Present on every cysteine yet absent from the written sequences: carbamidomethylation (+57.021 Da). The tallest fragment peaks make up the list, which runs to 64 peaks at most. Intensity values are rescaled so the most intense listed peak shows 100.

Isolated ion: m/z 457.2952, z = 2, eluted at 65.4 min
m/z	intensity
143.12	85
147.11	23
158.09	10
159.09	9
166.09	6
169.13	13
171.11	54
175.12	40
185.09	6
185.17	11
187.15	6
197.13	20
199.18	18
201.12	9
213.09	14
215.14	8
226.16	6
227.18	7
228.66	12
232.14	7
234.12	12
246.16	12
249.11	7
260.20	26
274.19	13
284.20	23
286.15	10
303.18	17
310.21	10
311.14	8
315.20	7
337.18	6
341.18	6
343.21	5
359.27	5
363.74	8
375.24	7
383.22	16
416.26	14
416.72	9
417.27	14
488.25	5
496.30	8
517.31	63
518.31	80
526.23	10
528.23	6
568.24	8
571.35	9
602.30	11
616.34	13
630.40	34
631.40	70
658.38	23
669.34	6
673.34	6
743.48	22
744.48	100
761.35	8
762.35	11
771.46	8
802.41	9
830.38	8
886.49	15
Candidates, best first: {"AVLLTLAGR": 0.99}
Modifications: none
Theoretical neutral mass: 912.5757 Da
Bond coverage: 7 of 8
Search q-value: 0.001
Species: Chlamydomonas reinhardtii
Neutral mass: 912.576 Da
Annotated peaks: 143.12: a2, 158.09: y1-NH3, 171.11: b2, 175.12: y1, 232.14: y2, 284.20: b3, 286.15: y3-NH3, 303.18: y3, 416.26: y4, 517.31: y5, 630.40: y6, 743.48: y7

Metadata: Sampled organism(s): Chlamydomonas reinhardtii. Mildly lysed cells crosslinked with DMTMM, thylakoids purified and separated by BN-PAGE; LHL4 bands excised, re-crosslinked, in-gel digested; 180 min LC gradient, Orbitrap Exploris 480, stepped HCD, charge 3-8. Peptides were generated by digestion with trypsin. Source instrument: Orbitrap Exploris 480.